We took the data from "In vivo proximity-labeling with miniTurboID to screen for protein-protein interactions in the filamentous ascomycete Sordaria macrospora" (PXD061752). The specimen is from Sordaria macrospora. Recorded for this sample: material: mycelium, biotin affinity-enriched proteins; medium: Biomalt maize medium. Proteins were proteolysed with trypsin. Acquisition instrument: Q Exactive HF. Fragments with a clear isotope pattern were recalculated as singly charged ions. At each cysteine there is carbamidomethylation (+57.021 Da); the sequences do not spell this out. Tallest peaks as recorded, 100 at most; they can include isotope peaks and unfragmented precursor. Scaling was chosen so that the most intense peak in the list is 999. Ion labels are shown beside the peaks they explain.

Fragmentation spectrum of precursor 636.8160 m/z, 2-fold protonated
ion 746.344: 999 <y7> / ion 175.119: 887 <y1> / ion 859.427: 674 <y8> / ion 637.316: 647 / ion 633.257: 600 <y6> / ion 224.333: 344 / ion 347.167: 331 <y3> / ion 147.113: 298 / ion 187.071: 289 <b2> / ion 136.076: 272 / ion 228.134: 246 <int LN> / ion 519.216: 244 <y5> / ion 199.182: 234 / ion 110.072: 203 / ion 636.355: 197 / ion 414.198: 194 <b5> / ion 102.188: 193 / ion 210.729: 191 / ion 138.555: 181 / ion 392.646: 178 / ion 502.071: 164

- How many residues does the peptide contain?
  13 residues.

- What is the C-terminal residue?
  That is arginine (R).

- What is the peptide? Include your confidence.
  GEGGLLLNGDGDR
Confidence: 90%
Other possibilities: -

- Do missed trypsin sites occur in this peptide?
  None.